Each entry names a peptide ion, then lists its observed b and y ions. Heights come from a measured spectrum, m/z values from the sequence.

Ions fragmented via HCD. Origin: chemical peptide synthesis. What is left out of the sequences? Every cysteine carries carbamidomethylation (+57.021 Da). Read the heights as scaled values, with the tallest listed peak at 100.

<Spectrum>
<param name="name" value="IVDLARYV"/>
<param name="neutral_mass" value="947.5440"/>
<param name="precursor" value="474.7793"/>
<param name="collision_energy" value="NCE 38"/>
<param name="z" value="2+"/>
<peak_list>
  <p mz="118.086" intensity="4" ion="y1+"/>
  <p mz="213.160" intensity="12" ion="b2+"/>
  <p mz="281.150" intensity="9" ion="y2+"/>
  <p mz="328.187" intensity="8" ion="b3+"/>
  <p mz="437.251" intensity="6" ion="y3+"/>
  <p mz="508.288" intensity="16" ion="y4+"/>
  <p mz="621.372" intensity="53" ion="y5+"/>
  <p mz="736.399" intensity="100" ion="y6+"/>
  <p mz="835.467" intensity="33" ion="y7+"/>
</peak_list>
</Spectrum>

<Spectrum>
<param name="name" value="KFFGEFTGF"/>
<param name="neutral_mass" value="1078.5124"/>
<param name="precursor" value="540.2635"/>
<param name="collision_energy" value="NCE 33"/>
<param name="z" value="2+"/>
<peak_list>
  <p mz="166.086" intensity="100" ion="y1+"/>
  <p mz="223.108" intensity="61" ion="y2+"/>
  <p mz="276.171" intensity="6" ion="b2+"/>
  <p mz="324.155" intensity="10" ion="y3+"/>
  <p mz="423.239" intensity="11" ion="b3+"/>
  <p mz="471.224" intensity="3" ion="y4+"/>
  <p mz="480.261" intensity="4" ion="b4+"/>
  <p mz="609.303" intensity="26" ion="b5+"/>
  <p mz="756.372" intensity="17" ion="b6+"/>
  <p mz="857.419" intensity="15" ion="b7+"/>
  <p mz="914.441" intensity="17" ion="b8+"/>
</peak_list>
</Spectrum>

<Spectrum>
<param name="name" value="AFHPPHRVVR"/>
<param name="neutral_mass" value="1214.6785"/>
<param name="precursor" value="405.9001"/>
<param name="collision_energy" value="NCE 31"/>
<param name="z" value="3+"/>
<peak_list>
  <p mz="175.119" intensity="10" ion="y1+"/>
  <p mz="333.712" intensity="3" ion="y5++"/>
  <p mz="356.172" intensity="6" ion="b3+"/>
  <p mz="373.256" intensity="2" ion="y3+"/>
  <p mz="382.238" intensity="15" ion="y6++"/>
  <p mz="430.764" intensity="100" ion="y7++"/>
  <p mz="499.294" intensity="13" ion="y8++"/>
  <p mz="572.828" intensity="1" ion="y9++"/>
  <p mz="666.416" intensity="2" ion="y5+"/>
  <p mz="763.469" intensity="3" ion="y6+"/>
</peak_list>
</Spectrum>

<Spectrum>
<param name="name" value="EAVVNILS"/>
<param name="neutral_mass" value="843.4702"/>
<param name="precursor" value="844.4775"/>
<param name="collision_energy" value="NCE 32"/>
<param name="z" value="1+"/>
<peak_list>
  <p mz="201.087" intensity="57" ion="b2+"/>
  <p mz="219.134" intensity="8" ion="y2+"/>
  <p mz="300.155" intensity="100" ion="b3+"/>
  <p mz="399.224" intensity="28" ion="b4+"/>
  <p mz="513.267" intensity="58" ion="b5+"/>
  <p mz="626.351" intensity="60" ion="b6+"/>
</peak_list>
</Spectrum>

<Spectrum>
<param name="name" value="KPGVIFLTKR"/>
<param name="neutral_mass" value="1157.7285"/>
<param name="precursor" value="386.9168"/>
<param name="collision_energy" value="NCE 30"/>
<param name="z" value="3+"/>
<peak_list>
  <p mz="175.119" intensity="33" ion="y1+"/>
  <p mz="202.634" intensity="7" ion="y3++"/>
  <p mz="226.155" intensity="17" ion="b2+"/>
  <p mz="259.176" intensity="10" ion="y4++"/>
  <p mz="283.176" intensity="2" ion="b3+"/>
  <p mz="303.214" intensity="18" ion="y2+"/>
  <p mz="332.711" intensity="12" ion="y5++"/>
  <p mz="382.245" intensity="24" ion="b4+"/>
  <p mz="389.253" intensity="9" ion="y6++"/>
  <p mz="404.262" intensity="100" ion="y3+"/>
  <p mz="438.787" intensity="4" ion="y7++"/>
  <p mz="467.298" intensity="14" ion="y8++"/>
  <p mz="495.329" intensity="35" ion="b5+"/>
  <p mz="515.824" intensity="73" ion="y9++"/>
  <p mz="517.346" intensity="73" ion="y4+"/>
  <p mz="642.397" intensity="25" ion="b6+"/>
  <p mz="664.414" intensity="91" ion="y5+"/>
  <p mz="755.481" intensity="2" ion="b7+"/>
  <p mz="777.498" intensity="47" ion="y6+"/>
  <p mz="876.567" intensity="12" ion="y7+"/>
  <p mz="933.588" intensity="32" ion="y8+"/>
</peak_list>
</Spectrum>

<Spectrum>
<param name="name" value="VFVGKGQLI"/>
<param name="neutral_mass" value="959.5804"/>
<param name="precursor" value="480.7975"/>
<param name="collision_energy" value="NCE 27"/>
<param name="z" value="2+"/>
<peak_list>
  <p mz="132.102" intensity="11" ion="y1+"/>
  <p mz="245.186" intensity="6" ion="y2+"/>
  <p mz="247.144" intensity="59" ion="b2+"/>
  <p mz="346.213" intensity="3" ion="b3+"/>
  <p mz="357.729" intensity="2" ion="y7++"/>
  <p mz="358.708" intensity="1" ion="b7++"/>
  <p mz="431.263" intensity="4" ion="y8++"/>
  <p mz="558.361" intensity="5" ion="y5+"/>
  <p mz="615.382" intensity="43" ion="y6+"/>
  <p mz="714.451" intensity="100" ion="y7+"/>
  <p mz="716.409" intensity="11" ion="b7+"/>
  <p mz="829.493" intensity="8" ion="b8+"/>
  <p mz="861.519" intensity="19" ion="y8+"/>
</peak_list>
</Spectrum>

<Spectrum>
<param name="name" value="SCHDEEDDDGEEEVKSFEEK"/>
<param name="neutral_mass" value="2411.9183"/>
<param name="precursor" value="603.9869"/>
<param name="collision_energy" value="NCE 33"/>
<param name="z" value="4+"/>
<peak_list>
  <p mz="147.113" intensity="27" ion="y1+"/>
  <p mz="248.070" intensity="4" ion="b2+"/>
  <p mz="250.582" intensity="6" ion="b4++"/>
  <p mz="276.155" intensity="40" ion="y2+"/>
  <p mz="315.103" intensity="15" ion="b5++"/>
  <p mz="379.624" intensity="19" ion="b6++"/>
  <p mz="384.200" intensity="5" ion="y6++"/>
  <p mz="385.129" intensity="19" ion="b3+"/>
  <p mz="405.198" intensity="9" ion="y3+"/>
  <p mz="433.735" intensity="10" ion="y7++"/>
  <p mz="437.138" intensity="24" ion="b7++"/>
  <p mz="475.884" intensity="2" ion="y12+++"/>
  <p mz="494.651" intensity="7" ion="b8++"/>
  <p mz="498.256" intensity="7" ion="y8++"/>
  <p mz="500.156" intensity="47" ion="b4+"/>
  <p mz="552.165" intensity="3" ion="b9++"/>
  <p mz="552.266" intensity="14" ion="y4+"/>
  <p mz="562.777" intensity="33" ion="y9++"/>
  <p mz="627.298" intensity="15" ion="y10++"/>
  <p mz="629.198" intensity="74" ion="b5+"/>
  <p mz="639.298" intensity="68" ion="y5+"/>
  <p mz="655.809" intensity="100" ion="y11++"/>
  <p mz="713.323" intensity="73" ion="y12++"/>
  <p mz="722.626" intensity="1" ion="y18+++"/>
  <p mz="758.241" intensity="37" ion="b6+"/>
  <p mz="767.393" intensity="51" ion="y6+"/>
  <p mz="770.836" intensity="40" ion="y13++"/>
  <p mz="828.350" intensity="24" ion="y14++"/>
  <p mz="866.462" intensity="28" ion="y7+"/>
  <p mz="873.268" intensity="22" ion="b7+"/>
  <p mz="892.871" intensity="2" ion="y15++"/>
  <p mz="988.295" intensity="10" ion="b8+"/>
  <p mz="995.504" intensity="20" ion="y8+"/>
  <p mz="1103.322" intensity="2" ion="b9+"/>
  <p mz="1124.547" intensity="17" ion="y9+"/>
</peak_list>
</Spectrum>

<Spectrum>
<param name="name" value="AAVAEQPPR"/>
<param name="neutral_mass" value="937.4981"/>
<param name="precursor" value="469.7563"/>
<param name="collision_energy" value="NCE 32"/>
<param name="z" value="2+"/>
<peak_list>
  <p mz="143.081" intensity="31" ion="b2+"/>
  <p mz="175.119" intensity="14" ion="y1+"/>
  <p mz="242.150" intensity="26" ion="b3+"/>
  <p mz="272.172" intensity="7" ion="y2+"/>
  <p mz="313.187" intensity="4" ion="b4+"/>
  <p mz="313.666" intensity="2" ion="y5++"/>
  <p mz="349.185" intensity="2" ion="y6++"/>
  <p mz="369.224" intensity="44" ion="y3+"/>
  <p mz="398.719" intensity="2" ion="y7++"/>
  <p mz="497.283" intensity="25" ion="y4+"/>
  <p mz="626.326" intensity="49" ion="y5+"/>
  <p mz="697.363" intensity="100" ion="y6+"/>
  <p mz="796.431" intensity="29" ion="y7+"/>
  <p mz="867.468" intensity="2" ion="y8+"/>
</peak_list>
</Spectrum>

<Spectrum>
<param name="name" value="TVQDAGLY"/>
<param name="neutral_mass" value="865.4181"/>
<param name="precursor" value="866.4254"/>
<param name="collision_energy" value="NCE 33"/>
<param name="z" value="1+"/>
<peak_list>
  <p mz="182.081" intensity="21" ion="y1+"/>
  <p mz="201.123" intensity="91" ion="b2+"/>
  <p mz="295.165" intensity="22" ion="y2+"/>
  <p mz="329.182" intensity="100" ion="b3+"/>
  <p mz="444.209" intensity="76" ion="b4+"/>
  <p mz="515.246" intensity="15" ion="b5+"/>
  <p mz="572.267" intensity="51" ion="b6+"/>
  <p mz="666.309" intensity="11" ion="y6+"/>
  <p mz="685.352" intensity="17" ion="b7+"/>
</peak_list>
</Spectrum>

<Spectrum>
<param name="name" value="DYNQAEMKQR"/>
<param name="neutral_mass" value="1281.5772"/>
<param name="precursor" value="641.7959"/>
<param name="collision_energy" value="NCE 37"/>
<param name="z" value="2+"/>
<peak_list>
  <p mz="175.119" intensity="57" ion="y1+"/>
  <p mz="279.098" intensity="28" ion="b2+"/>
  <p mz="303.178" intensity="29" ion="y2+"/>
  <p mz="393.140" intensity="14" ion="b3+"/>
  <p mz="431.272" intensity="23" ion="y3+"/>
  <p mz="502.751" intensity="11" ion="y8++"/>
  <p mz="521.199" intensity="4" ion="b4+"/>
  <p mz="562.313" intensity="39" ion="y4+"/>
  <p mz="584.282" intensity="4" ion="y9++"/>
  <p mz="592.236" intensity="4" ion="b5+"/>
  <p mz="691.356" intensity="58" ion="y5+"/>
  <p mz="762.393" intensity="100" ion="y6+"/>
  <p mz="890.451" intensity="34" ion="y7+"/>
  <p mz="1004.494" intensity="35" ion="y8+"/>
</peak_list>
</Spectrum>

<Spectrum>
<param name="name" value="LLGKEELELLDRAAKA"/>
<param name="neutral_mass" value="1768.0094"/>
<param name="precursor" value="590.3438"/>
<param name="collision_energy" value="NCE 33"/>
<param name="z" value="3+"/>
<peak_list>
  <p mz="218.150" intensity="18" ion="y2+"/>
  <p mz="227.175" intensity="27" ion="b2+"/>
  <p mz="258.666" intensity="6" ion="y5++"/>
  <p mz="284.197" intensity="3" ion="b3+"/>
  <p mz="289.187" intensity="4" ion="y3+"/>
  <p mz="335.692" intensity="1" ion="b6++"/>
  <p mz="360.224" intensity="2" ion="y4+"/>
  <p mz="372.722" intensity="5" ion="y7++"/>
  <p mz="392.234" intensity="2" ion="b7++"/>
  <p mz="412.292" intensity="3" ion="b4+"/>
  <p mz="429.264" intensity="12" ion="y8++"/>
  <p mz="456.755" intensity="5" ion="b8++"/>
  <p mz="493.785" intensity="4" ion="y9++"/>
  <p mz="513.297" intensity="1" ion="b9++"/>
  <p mz="516.325" intensity="11" ion="y5+"/>
  <p mz="541.334" intensity="6" ion="b5+"/>
  <p mz="550.327" intensity="7" ion="y10++"/>
  <p mz="614.848" intensity="9" ion="y11++"/>
  <p mz="631.352" intensity="25" ion="y6+"/>
  <p mz="670.377" intensity="20" ion="b6+"/>
  <p mz="679.370" intensity="27" ion="y12++"/>
  <p mz="705.404" intensity="3" ion="b12++"/>
  <p mz="740.922" intensity="4" ion="b13++"/>
  <p mz="743.417" intensity="10" ion="y13++"/>
  <p mz="744.436" intensity="36" ion="y7+"/>
  <p mz="771.928" intensity="100" ion="y14++"/>
  <p mz="776.441" intensity="11" ion="b14++"/>
  <p mz="783.461" intensity="9" ion="b7+"/>
  <p mz="828.470" intensity="23" ion="y15++"/>
  <p mz="840.488" intensity="4" ion="b15++"/>
  <p mz="857.520" intensity="24" ion="y8+"/>
  <p mz="912.504" intensity="20" ion="b8+"/>
  <p mz="986.563" intensity="14" ion="y9+"/>
  <p mz="1025.588" intensity="6" ion="b9+"/>
  <p mz="1099.647" intensity="7" ion="y10+"/>
  <p mz="1228.690" intensity="6" ion="y11+"/>
  <p mz="1357.732" intensity="5" ion="y12+"/>
</peak_list>
</Spectrum>

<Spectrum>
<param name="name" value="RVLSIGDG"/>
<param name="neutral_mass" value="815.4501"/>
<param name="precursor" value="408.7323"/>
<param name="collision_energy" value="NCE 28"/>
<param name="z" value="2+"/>
<peak_list>
  <p mz="191.066" intensity="40" ion="y2+"/>
  <p mz="248.088" intensity="13" ion="y3+"/>
  <p mz="256.177" intensity="4" ion="b2+"/>
  <p mz="285.192" intensity="2" ion="b5++"/>
  <p mz="313.703" intensity="2" ion="b6++"/>
  <p mz="361.172" intensity="3" ion="y4+"/>
  <p mz="369.261" intensity="22" ion="b3+"/>
  <p mz="448.204" intensity="1" ion="y5+"/>
  <p mz="456.293" intensity="100" ion="b4+"/>
  <p mz="569.377" intensity="66" ion="b5+"/>
  <p mz="626.398" intensity="78" ion="b6+"/>
  <p mz="741.425" intensity="19" ion="b7+"/>
</peak_list>
</Spectrum>

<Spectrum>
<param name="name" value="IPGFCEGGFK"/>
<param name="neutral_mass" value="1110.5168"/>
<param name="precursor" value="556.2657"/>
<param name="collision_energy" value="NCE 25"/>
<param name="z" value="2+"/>
<peak_list>
  <p mz="147.113" intensity="1" ion="y1+"/>
  <p mz="211.144" intensity="3" ion="b2+"/>
  <p mz="499.724" intensity="100" ion="y9++"/>
  <p mz="697.297" intensity="2" ion="y6+"/>
  <p mz="844.366" intensity="1" ion="y7+"/>
  <p mz="901.387" intensity="10" ion="y8+"/>
  <p mz="998.440" intensity="7" ion="y9+"/>
</peak_list>
</Spectrum>

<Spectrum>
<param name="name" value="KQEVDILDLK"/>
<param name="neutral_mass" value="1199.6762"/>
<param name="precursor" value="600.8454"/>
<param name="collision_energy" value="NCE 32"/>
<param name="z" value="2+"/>
<peak_list>
  <p mz="147.113" intensity="72" ion="y1+"/>
  <p mz="257.161" intensity="12" ion="b2+"/>
  <p mz="260.197" intensity="100" ion="y2+"/>
  <p mz="375.224" intensity="24" ion="y3+"/>
  <p mz="386.203" intensity="5" ion="b3+"/>
  <p mz="485.272" intensity="7" ion="b4+"/>
  <p mz="488.308" intensity="22" ion="y4+"/>
  <p mz="527.793" intensity="18" ion="b9++"/>
  <p mz="600.299" intensity="31" ion="b5+"/>
  <p mz="713.383" intensity="24" ion="b6+"/>
  <p mz="716.419" intensity="24" ion="y6+"/>
  <p mz="815.487" intensity="24" ion="y7+"/>
  <p mz="826.467" intensity="12" ion="b7+"/>
  <p mz="941.494" intensity="75" ion="b8+"/>
  <p mz="944.530" intensity="59" ion="y8+"/>
  <p mz="1054.578" intensity="17" ion="b9+"/>
  <p mz="1072.589" intensity="37" ion="y9+"/>
</peak_list>
</Spectrum>